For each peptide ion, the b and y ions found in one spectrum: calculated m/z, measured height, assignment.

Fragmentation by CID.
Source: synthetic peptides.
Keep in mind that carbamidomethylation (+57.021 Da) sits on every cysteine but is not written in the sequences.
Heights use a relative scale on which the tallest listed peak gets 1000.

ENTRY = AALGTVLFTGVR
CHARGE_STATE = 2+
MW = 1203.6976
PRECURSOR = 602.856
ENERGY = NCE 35
> 175.119|100 (y1)
> 256.166|70 (b3)
> 274.187|60 (y2)
> 313.187|60 (b4)
> 331.209|230 (y3)
> 396.242|70 (y7²⁺)
> 414.235|110 (b5)
> 432.257|280 (y4)
> 446.766|60 (y8²⁺)
> 475.277|50 (y9²⁺)
> 513.303|290 (b6)
> 531.819|370 (y10²⁺)
> 567.338|150 (y11²⁺)
> 579.325|1000 (y5)
> 626.387|220 (b7)
> 692.409|890 (y6)
> 773.456|170 (b8)
> 791.477|370 (y7)
> 874.503|190 (b9)
> 892.525|160 (y8)
> 931.525|140 (b10)
> 949.547|270 (y9)
> 1030.593|140 (b11)
> 1062.631|20 (y10)
$$$$

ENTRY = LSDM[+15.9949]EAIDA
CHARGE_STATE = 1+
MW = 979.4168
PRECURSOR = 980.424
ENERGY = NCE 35
> 463.186|50 (b4)
> 592.228|80 (b5)
> 663.265|420 (b6)
> 665.281|10 (y6)
> 776.349|1000 (b7)
> 780.308|20 (y7)
> 891.376|620 (b8)
$$$$

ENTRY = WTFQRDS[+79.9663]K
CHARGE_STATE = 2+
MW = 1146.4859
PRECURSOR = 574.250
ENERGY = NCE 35
> 288.134|350 (b2)
> 293.123|10 (y4²⁺)
> 314.111|1000 (y2)
> 357.153|70 (y5²⁺)
> 360.185|30 (b5²⁺)
> 417.698|180 (b6²⁺)
> 429.138|170 (y3)
> 430.687|120 (y6²⁺)
> 435.203|60 (b3)
> 481.211|160 (y7²⁺)
> 501.197|100 (b7²⁺)
> 563.261|220 (b4)
> 585.239|130 (y4)
> 713.298|110 (y5)
> 719.362|160 (b5)
> 834.389|840 (b6)
> 860.366|620 (y6)
> 961.414|150 (y7)
> 1001.388|130 (b7)
$$$$

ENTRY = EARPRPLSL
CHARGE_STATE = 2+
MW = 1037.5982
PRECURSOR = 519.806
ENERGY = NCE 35
> 201.087|10 (b2)
> 219.134|50 (y2)
> 305.675|20 (b5²⁺)
> 341.716|10 (y6²⁺)
> 357.188|70 (b3)
> 410.743|40 (b7²⁺)
> 419.767|30 (y7²⁺)
> 429.271|60 (y4)
> 454.241|210 (b4)
> 455.285|1000 (y8²⁺)
> 610.342|40 (b5)
> 682.425|170 (y6)
$$$$

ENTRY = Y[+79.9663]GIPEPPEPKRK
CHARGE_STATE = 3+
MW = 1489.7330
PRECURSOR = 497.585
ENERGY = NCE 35
> 216.158|10 (y3²⁺)
> 301.058|20 (b2)
> 414.142|140 (b3)
> 426.259|180 (y7²⁺)
> 490.780|40 (y8²⁺)
> 539.306|1000 (y9²⁺)
> 595.848|20 (y10²⁺)
> 640.238|40 (b5)
$$$$

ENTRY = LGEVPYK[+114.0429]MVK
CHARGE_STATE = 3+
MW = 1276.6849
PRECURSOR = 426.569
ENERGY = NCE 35
> 147.113|120 (y1)
> 171.113|90 (b2)
> 189.114|20 (y3²⁺)
> 246.181|120 (y2)
> 300.155|160 (b3)
> 310.183|80 (y4²⁺)
> 377.222|270 (y3)
> 391.715|30 (y5²⁺)
> 399.224|390 (b4)
> 440.241|880 (y6²⁺)
> 451.243|50 (b7²⁺)
> 489.776|240 (y7²⁺)
> 496.277|190 (b5)
> 516.763|70 (b8²⁺)
> 554.297|230 (y8²⁺)
> 566.297|60 (b9²⁺)
> 582.808|1000 (y9²⁺)
> 619.360|260 (y4)
> 659.340|40 (b6)
> 782.423|30 (y5)
> 879.476|120 (y6)
> 901.478|20 (b7)
> 1032.518|20 (b8)
$$$$

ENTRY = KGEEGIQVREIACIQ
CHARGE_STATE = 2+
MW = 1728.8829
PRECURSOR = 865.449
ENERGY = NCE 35
> 260.160|30 (y2)
> 315.166|10 (b3)
> 420.191|30 (y3)
> 444.209|40 (b4)
> 445.232|10 (y7²⁺)
> 491.228|40 (y4)
> 494.766|10 (y8²⁺)
> 499.275|10 (b9²⁺)
> 501.230|20 (b5)
> 563.796|30 (b10²⁺)
> 604.312|30 (y5)
> 614.314|90 (b6)
> 615.337|20 (y10²⁺)
> 620.338|50 (b11²⁺)
> 643.848|10 (y11²⁺)
> 655.857|80 (b12²⁺)
> 708.369|20 (y12²⁺)
> 733.355|40 (y6)
> 735.872|450 (b13²⁺)
> 742.373|70 (b7)
> 792.414|1000 (b14²⁺)
> 801.401|150 (y14²⁺)
> 841.441|90 (b8)
> 889.456|130 (y7)
> 988.524|90 (y8)
> 997.543|40 (b9)
> 1116.583|140 (y9)
> 1126.585|40 (b10)
> 1229.667|40 (y10)
> 1239.669|180 (b11)
> 1286.688|110 (y11)
> 1310.706|140 (b12)
> 1415.731|60 (y12)
> 1470.737|20 (b13)
> 1544.774|20 (y13)
> 1583.821|60 (b14)
> 1601.795|50 (y14)
$$$$

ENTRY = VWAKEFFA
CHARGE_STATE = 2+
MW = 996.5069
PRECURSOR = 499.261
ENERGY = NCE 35
> 237.123|40 (y2)
> 286.155|340 (b2)
> 357.192|50 (b3)
> 449.727|80 (y7²⁺)
> 454.737|310 (b7²⁺)
> 485.287|100 (b4)
> 614.330|20 (b5)
> 641.329|90 (y5)
> 712.366|1000 (y6)
> 761.398|80 (b6)
> 898.446|70 (y7)
> 908.466|90 (b7)
$$$$

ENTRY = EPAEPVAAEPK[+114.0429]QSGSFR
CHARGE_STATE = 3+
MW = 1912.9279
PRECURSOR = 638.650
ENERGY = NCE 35
> 409.219|80 (y3)
> 466.241|10 (y4)
> 510.765|240 (y8²⁺)
> 553.273|20 (y5)
> 575.286|20 (y9²⁺)
> 610.805|60 (y10²⁺)
> 646.323|40 (y11²⁺)
> 681.331|20 (y6)
> 695.857|10 (y12²⁺)
> 744.384|1000 (y13²⁺)
> 844.424|30 (y15²⁺)
> 894.420|10 (b9)
> 1020.522|10 (y8)
$$$$

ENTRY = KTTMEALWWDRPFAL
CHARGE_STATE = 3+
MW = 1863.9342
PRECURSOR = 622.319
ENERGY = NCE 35
> 203.139|20 (y2)
> 388.205|20 (b7²⁺)
> 447.260|160 (y4)
> 452.737|140 (y7²⁺)
> 462.238|10 (b4)
> 481.244|140 (b8²⁺)
> 545.777|150 (y8²⁺)
> 574.284|110 (b9²⁺)
> 591.281|50 (b5)
> 602.319|30 (y9²⁺)
> 603.361|60 (y5)
> 631.797|10 (b10²⁺)
> 662.318|30 (b6)
> 709.848|540 (b11²⁺)
> 718.388|230 (y6)
> 758.374|20 (b12²⁺)
> 775.402|600 (b7)
> 831.909|250 (b13²⁺)
> 867.427|1000 (b14²⁺)
> 868.927|110 (y14²⁺)
> 904.468|140 (y7)
> 961.481|100 (b8)
> 1090.547|10 (y8)
$$$$

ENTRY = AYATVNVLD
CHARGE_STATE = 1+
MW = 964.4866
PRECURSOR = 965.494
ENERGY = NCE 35
> 407.193|12 (b4)
> 460.240|82 (y4)
> 506.261|94 (b5)
> 559.309|106 (y5)
> 620.304|165 (b6)
> 660.356|141 (y6)
> 719.372|1000 (b7)
> 731.393|71 (y7)
> 832.456|718 (b8)
$$$$

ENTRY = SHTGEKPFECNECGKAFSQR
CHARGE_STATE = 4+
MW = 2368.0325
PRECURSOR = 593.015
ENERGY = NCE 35
> 225.098|190 (b2)
> 246.142|40 (y6³⁺)
> 265.149|30 (y7³⁺)
> 326.146|20 (b3)
> 390.210|40 (y3)
> 397.219|10 (y7²⁺)
> 477.235|110 (y8²⁺)
> 507.238|20 (b9²⁺)
> 512.210|10 (b5)
> 537.278|60 (y4)
> 577.252|240 (y14³⁺)
> 587.253|20 (b10²⁺)
> 608.315|100 (y5)
> 619.951|50 (y15³⁺)
> 640.305|20 (b6)
> 662.965|20 (y16³⁺)
> 678.793|60 (y11²⁺)
> 681.972|690 (y17³⁺)
> 708.796|30 (b12²⁺)
> 715.654|1000 (y18³⁺)
> 743.314|80 (y12²⁺)
> 788.811|10 (b13²⁺)
> 816.848|60 (y13²⁺)
> 865.375|190 (y14²⁺)
> 929.422|10 (y15²⁺)
$$$$

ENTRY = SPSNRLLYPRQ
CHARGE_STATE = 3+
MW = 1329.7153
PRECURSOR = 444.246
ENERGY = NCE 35
> 147.076|97 (y1)
> 185.092|139 (b2)
> 200.619|28 (y3²⁺)
> 271.638|28 (b5²⁺)
> 272.124|28 (b3)
> 282.150|69 (y4²⁺)
> 303.178|14 (y2)
> 328.180|83 (b6²⁺)
> 384.722|347 (b7²⁺)
> 386.167|56 (b4)
> 395.235|83 (y6²⁺)
> 400.230|541 (y3)
> 466.253|208 (b8²⁺)
> 473.285|28 (y7²⁺)
> 530.307|167 (y8²⁺)
> 542.268|69 (b5)
> 563.294|417 (y4)
> 573.823|1000 (y9²⁺)
> 592.830|555 (b10²⁺)
> 622.349|236 (y10²⁺)
> 655.352|42 (b6)
> 676.378|69 (y5)
> 768.436|69 (b7)
> 931.500|14 (b8)
$$$$